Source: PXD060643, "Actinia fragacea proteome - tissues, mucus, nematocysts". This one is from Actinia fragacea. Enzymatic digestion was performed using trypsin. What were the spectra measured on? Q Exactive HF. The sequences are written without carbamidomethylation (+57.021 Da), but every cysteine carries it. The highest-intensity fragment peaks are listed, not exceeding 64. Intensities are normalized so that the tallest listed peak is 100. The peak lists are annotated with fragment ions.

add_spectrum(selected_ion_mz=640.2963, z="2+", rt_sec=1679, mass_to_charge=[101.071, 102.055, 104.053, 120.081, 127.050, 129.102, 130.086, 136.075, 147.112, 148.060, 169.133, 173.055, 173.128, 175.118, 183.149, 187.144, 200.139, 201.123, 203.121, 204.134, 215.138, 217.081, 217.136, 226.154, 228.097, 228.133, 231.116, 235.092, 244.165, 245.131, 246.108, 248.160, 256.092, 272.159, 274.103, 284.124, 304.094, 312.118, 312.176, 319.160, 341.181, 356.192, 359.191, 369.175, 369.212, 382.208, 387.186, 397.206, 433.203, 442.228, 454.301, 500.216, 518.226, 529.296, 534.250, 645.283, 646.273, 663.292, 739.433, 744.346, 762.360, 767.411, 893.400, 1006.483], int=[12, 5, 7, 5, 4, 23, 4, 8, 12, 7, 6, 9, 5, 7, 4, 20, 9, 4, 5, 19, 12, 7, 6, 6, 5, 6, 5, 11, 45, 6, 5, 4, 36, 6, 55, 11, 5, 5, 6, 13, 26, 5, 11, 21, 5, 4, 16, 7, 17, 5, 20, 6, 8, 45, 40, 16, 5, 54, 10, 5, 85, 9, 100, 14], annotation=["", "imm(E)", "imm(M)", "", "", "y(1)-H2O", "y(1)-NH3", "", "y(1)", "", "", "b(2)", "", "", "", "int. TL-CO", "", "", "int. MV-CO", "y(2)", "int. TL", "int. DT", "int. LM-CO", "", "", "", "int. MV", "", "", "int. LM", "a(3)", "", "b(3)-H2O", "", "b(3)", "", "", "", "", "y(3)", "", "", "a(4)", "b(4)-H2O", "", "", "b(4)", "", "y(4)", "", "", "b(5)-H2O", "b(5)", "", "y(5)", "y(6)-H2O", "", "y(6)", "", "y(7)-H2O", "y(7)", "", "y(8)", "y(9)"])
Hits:
#1 GDTLMVETNDGK (0.99)
Mods: none; Mass error: +1.5 ppm; Share of listed intensity explained: 67%; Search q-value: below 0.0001; Measured neutral mass: 1278.578 Da